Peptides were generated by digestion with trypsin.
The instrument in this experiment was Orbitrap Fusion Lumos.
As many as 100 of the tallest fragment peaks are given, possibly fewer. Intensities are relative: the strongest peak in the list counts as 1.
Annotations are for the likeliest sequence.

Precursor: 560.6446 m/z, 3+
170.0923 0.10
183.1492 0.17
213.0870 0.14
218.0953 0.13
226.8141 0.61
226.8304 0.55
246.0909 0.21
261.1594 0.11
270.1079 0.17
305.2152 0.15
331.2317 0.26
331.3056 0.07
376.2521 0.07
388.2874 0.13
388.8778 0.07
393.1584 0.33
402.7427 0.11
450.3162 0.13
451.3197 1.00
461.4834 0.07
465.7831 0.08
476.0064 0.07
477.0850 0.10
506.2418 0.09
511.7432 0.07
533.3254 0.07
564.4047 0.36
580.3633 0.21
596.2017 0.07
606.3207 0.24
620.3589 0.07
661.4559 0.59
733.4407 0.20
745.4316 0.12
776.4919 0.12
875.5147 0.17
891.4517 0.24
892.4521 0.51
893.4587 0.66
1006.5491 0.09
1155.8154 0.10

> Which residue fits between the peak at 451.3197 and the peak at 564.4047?
Here the gap is 113.0850, a match for leucine or isoleucine (L/I) with its residue mass of 113.0841.

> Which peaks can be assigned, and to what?
y1	451.32
y2	564.40
y3	661.46
y3^2	331.23
y6^2	465.78
b2	246.09
b3	393.16
b4	506.24
a2	218.10
internal GPD	270.11
cleaved tag	305.22

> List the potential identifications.
NMFLMLGPDPLK(+304.21) (confident, 99%)